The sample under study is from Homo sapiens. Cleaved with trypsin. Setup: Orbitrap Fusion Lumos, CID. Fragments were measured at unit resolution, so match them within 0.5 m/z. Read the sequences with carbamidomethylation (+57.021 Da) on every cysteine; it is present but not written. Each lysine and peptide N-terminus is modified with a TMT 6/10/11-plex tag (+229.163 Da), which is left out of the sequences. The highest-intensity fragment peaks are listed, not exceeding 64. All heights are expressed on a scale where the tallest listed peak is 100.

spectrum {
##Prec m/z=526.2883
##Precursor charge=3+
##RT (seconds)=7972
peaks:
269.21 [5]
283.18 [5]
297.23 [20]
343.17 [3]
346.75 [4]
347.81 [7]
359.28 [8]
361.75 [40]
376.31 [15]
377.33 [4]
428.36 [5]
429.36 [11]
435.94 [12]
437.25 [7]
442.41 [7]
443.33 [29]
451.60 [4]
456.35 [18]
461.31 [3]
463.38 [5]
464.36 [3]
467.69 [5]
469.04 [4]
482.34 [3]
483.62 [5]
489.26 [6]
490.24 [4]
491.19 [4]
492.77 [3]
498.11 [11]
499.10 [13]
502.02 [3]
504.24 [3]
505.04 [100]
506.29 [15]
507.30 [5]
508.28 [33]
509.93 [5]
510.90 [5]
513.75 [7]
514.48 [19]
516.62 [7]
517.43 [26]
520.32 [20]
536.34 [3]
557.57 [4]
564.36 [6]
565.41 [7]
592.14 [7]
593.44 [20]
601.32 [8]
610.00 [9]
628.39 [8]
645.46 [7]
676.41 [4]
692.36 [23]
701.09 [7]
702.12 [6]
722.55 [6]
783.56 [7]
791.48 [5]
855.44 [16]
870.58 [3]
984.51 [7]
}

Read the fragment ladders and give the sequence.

With a charge of 3+, the precursor at m/z 526.2883 amounts to 1575.843 Da as a neutral molecule.

y series (read from the C-terminus; start 19.018, water plus a proton):
y(n) 359.28: +340.26 = a stretch that the mass alone does not identify
y(n) 506.29: +147.01 = tentatively F, or M(+15.99)
y(n) 692.36: +186.07 = W
y(n) 855.44: +163.08 = Y
y(n) 984.51: +129.07 = E
Mass difference, last y ion to MH+: 592.34 = a stretch that the mass alone does not identify

Stepping through the b ions from the N-terminus, beginning from a proton (1.007):
b1 343.17: +342.16 = L/I with the terminal +229.16
b2 456.35: +113.18 = L/I
b3 593.44: +137.09 = H
b4 722.55: +129.11 = E

Sequence with mass gaps: LLHEYW[147.01][340.26]. L = Leu or Ile.

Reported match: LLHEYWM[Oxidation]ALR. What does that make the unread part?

147.01 Da is M[Oxidation], whose residues add up to 147.035.
340.26 Da is ALR, whose residues add up to 340.222.
Total: 1575.843 Da calculated, 1575.843 Da from the precursor.

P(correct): 99%
Fragment matches:
297.23 b3++
343.17 b1+
346.75 y5++
359.28 y3+
361.75 b4++
443.33 b5++
456.35 b2+
489.26 y4-NH3+
492.77 y7++
506.29 y4+
507.30 y4+ 13C
520.32 prec-H2O+++
536.34 b6++
565.41 a3+
593.44 b3+
610.00 b7++
645.46 b8++
692.36 y5+
722.55 b4+
855.44 y6+
984.51 y7+